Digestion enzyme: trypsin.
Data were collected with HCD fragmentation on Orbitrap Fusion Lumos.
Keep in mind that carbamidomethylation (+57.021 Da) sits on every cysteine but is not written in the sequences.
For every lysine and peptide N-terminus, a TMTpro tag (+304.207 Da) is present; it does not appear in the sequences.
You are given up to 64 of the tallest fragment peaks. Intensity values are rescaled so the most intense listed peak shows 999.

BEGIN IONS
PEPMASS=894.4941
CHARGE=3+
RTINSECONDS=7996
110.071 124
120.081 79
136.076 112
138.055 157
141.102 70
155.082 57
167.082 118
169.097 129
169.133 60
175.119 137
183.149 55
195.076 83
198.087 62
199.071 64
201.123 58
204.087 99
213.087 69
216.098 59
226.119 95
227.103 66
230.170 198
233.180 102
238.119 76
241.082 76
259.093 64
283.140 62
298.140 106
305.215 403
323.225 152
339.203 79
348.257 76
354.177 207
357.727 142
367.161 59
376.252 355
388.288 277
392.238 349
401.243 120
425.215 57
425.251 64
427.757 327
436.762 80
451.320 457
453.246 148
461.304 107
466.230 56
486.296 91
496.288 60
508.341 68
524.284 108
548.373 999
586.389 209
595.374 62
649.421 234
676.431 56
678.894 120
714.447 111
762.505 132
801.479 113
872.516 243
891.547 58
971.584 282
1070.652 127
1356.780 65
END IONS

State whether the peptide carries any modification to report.
Yes, report phosphorylation on S13.

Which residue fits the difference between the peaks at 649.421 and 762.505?
A difference of 113.084 is observed; it matches leucine or isoleucine (L/I), residue mass 113.084.

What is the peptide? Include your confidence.
APLQSAVVTNAVS(ph)PAELTPK
Match probability: 99%

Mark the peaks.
[(451.320, "y1"), (548.373, "y2"), (649.421, "y3"), (762.505, "y4"), (891.547, "y5"), (376.252, "b1"), (586.389, "b3"), (714.447, "b4"), (801.479, "b5"), (872.516, "b6"), (971.584, "b7"), (1070.652, "b8"), (1356.780, "b11"), (348.257, "a1"), (298.140, "PAE internal"), (339.203, "PLQ internal"), (305.215, "tag ion")]

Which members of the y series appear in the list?
y1, y2, y3, y4 and y5.

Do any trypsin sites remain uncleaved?
Zero.

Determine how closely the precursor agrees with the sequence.
Against the calculated m/z of 894.4972, the error is -3.5 ppm.